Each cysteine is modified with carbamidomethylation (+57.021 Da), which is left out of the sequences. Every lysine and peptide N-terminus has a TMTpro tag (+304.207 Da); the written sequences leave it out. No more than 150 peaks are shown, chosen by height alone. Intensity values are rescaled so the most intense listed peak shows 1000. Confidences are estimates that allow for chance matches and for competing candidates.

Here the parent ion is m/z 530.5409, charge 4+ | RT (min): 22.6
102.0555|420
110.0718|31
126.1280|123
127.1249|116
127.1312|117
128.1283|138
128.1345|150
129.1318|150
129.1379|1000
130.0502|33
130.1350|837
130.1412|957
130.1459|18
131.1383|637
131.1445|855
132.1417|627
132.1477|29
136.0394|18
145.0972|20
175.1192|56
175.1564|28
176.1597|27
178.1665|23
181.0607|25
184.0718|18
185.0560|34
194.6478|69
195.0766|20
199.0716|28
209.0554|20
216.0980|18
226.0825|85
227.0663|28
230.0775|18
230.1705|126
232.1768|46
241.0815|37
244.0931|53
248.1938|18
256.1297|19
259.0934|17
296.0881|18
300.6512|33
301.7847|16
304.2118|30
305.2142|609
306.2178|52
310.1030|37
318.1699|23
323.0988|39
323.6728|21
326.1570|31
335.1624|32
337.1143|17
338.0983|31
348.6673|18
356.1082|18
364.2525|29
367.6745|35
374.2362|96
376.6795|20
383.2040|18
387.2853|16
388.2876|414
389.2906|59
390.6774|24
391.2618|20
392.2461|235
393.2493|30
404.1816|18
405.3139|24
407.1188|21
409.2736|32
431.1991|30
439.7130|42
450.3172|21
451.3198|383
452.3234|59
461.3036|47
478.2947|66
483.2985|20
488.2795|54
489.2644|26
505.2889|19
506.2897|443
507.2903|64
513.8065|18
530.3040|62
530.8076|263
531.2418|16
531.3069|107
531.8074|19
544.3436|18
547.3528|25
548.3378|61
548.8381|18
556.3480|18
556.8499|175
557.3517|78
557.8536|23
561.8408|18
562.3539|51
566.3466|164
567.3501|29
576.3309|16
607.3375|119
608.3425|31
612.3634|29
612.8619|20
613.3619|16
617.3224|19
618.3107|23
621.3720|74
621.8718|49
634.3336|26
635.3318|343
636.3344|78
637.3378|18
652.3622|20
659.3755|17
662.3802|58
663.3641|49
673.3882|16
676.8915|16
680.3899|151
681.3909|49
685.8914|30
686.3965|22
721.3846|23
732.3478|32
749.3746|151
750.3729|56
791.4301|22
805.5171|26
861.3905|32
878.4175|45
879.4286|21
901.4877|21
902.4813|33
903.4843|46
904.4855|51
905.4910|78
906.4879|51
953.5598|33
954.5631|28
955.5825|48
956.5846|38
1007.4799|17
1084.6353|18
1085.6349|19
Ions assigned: 451.3198 is y_1 +K, 566.3466 is y_2 +D, 680.3899 is y_3 +N, 556.8499 is y_4^2+ +K, 621.3720 is y_5^2+ +E, 685.8914 is y_6^2+ +E, 392.2461 is b_1 +S, 506.2897 is b_2 +N, 635.3318 is b_3 +E, 749.3746 is b_4 +N, 878.4175 is b_5 +E, 548.3378 is y_2-18, 662.3802 is y_3-18, 663.3641 is y_3-17, 612.3634 is y_5-18^2+, 676.8915 is y_6-18^2+, 488.2795 is b_2-18, 489.2644 is b_2-17, 617.3224 is b_3-18, 618.3107 is b_3-17, 732.3478 is b_4-17, 861.3905 is b_5-17, 364.2525 is a_1, 478.2947 is a_2, 607.3375 is a_3, 721.3846 is a_4, 216.0980 is internal NE-28, 226.0825 is internal NE-18, 230.0775 is internal ND, 241.0815 is internal EE-18, 244.0931 is internal NE, 259.0934 is internal EE, 544.3436 is internal EK-18, 547.3528 is internal KN, 562.3539 is internal EK, 102.0555 is imm E, 305.2142 is intact tag, 126.1280 is tag reporter, 127.1249 is tag reporter, 127.1312 is tag reporter, 128.1283 is tag reporter, 128.1345 is tag reporter, 129.1318 is tag reporter, 129.1379 is tag reporter, 130.1350 is tag reporter, 130.1412 is tag reporter, 130.1459 is tag reporter, 131.1383 is tag reporter, 131.1445 is tag reporter, 132.1417 is tag reporter, 132.1477 is tag reporter, 306.2178 is intact tag isotope, 393.2493 is b_1 isotope, 452.3234 is y_1 isotope, 507.2903 is b_2 isotope, 557.3517 is y_4^2+ isotope, 557.8536 is y_4^2+ 2nd isotope, 567.3501 is y_2 isotope, 608.3425 is a_3 isotope, 612.8619 is y_5-18^2+ isotope, 613.3619 is y_5-18^2+ 2nd isotope, 621.8718 is y_5^2+ isotope, 636.3344 is b_3 isotope, 637.3378 is b_3 2nd isotope, 681.3909 is y_3 isotope, 686.3965 is y_6^2+ isotope, 750.3729 is b_4 isotope, 879.4286 is b_5 isotope
Candidate: SNENEEKNDK (prob. 99%)
PTMs: only the fixed ones
Elemental formula: C70[13C]21H150N18[15N]6O32
Precursor error: -1.4 ppm
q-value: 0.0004
Precursor neutral mass: 2118.134 Da
Stretches of unproven order: none

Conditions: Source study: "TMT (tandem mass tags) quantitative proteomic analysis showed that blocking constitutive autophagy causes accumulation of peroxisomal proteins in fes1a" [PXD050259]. Sampled organism(s): Arabidopsis thaliana. The protease here was trypsin. The measurements used Q Exactive HF as the mass spectrometer and HCD for fragmentation.